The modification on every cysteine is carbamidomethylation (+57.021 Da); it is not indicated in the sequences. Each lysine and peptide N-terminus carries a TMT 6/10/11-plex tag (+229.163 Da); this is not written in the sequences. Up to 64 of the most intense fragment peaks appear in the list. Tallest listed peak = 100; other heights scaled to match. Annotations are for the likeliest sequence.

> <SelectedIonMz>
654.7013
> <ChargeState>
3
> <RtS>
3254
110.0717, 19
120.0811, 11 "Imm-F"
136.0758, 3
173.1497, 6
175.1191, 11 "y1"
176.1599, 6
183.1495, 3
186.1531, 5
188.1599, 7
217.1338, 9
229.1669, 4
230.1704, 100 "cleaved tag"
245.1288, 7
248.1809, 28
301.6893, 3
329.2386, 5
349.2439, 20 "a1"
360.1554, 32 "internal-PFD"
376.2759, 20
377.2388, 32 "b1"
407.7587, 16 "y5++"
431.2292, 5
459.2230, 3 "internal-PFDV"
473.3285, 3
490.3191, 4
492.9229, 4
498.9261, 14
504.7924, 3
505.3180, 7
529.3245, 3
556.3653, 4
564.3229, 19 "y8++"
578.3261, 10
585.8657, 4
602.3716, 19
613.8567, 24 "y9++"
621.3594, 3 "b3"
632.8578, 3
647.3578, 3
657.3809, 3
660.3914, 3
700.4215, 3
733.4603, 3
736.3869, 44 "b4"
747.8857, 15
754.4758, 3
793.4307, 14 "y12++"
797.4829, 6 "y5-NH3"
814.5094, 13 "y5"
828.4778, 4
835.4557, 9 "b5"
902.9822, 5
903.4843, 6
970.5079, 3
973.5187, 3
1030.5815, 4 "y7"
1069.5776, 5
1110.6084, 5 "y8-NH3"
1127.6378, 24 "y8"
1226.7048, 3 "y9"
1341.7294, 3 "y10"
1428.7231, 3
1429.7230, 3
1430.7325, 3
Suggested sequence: FPFDVPSEPKNAR
ID confidence: very high
PTMs: only the fixed ones; Mass error: +2.3 ppm; Intensity explained: 59%; Bonds covered: 7 of 12; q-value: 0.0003; From protein: Titin (Ttn, A2ASS6); Precursor neutral mass: 1961.082 Da; Residues whose order the peaks leave open: P2-F3, S7-E8, P9-A12

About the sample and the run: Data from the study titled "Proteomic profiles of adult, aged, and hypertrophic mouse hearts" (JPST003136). Taxonomy: Mus musculus. Left ventricles homogenized and sonicated, trypsin digested, TMT 10-plex labelled, high-pH reversed-phase fractionated; nanoLC on Easy-nLC, 120 min gradient, Q-Exactive HF DDA top 15. Recorded for this sample: strain: C57BL/6J; material: heart left ventricle. The protease used was trypsin. Ion dissociation was performed by HCD.